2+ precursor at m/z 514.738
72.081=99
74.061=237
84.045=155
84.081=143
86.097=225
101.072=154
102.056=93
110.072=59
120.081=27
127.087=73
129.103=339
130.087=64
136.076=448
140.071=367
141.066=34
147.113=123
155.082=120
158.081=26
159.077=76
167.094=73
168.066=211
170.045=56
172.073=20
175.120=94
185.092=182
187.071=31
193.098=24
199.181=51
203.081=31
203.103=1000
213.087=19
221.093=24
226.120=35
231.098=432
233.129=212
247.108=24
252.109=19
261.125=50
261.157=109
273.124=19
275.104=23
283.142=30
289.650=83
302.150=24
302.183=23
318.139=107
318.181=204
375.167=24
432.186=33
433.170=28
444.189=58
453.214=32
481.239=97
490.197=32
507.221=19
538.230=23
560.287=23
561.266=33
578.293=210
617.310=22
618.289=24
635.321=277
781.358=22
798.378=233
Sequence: TEYGPYGNK
Reliability: 0.99
Formula: C46H65N11O16 | Monoisotopic mass: 1027.4611 Da | Bond coverage: 7 of 8 | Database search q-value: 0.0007 | Precursor neutral mass: 1027.461 Da
Identified fragments:
74.061 a1
84.045 imm. E-H2O
84.081 imm. K-NH3
102.056 imm. E
127.087 int. GP-CO
129.103 y1-H2O
130.087 y1-NH3
136.076 imm. Y
147.113 y1
155.082 int. GP
172.073 int. GN
193.098 int. YG-CO
203.103 a2
213.087 b2-H2O
221.093 int. YG
231.098 b2
233.129 int. PY-CO
261.125 int. PY
261.157 y2
289.650 y5^2
318.181 y3
375.167 int. GPYG
432.186 int. PYGN
433.170 b4-H2O
481.239 y4
561.266 y5-NH3
578.293 y5
618.289 y6-NH3
635.321 y6
781.358 y7-NH3
798.378 y7

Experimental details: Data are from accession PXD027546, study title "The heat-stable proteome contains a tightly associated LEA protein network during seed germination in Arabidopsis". The sample originates from Arabidopsis thaliana. Conditions of this sample: strain: Col-0; genotype: wild type; extract: heat-stable protein fraction. Proteins were proteolysed with trypsin. MS instrument: Q Exactive HF | fragmentation: HCD.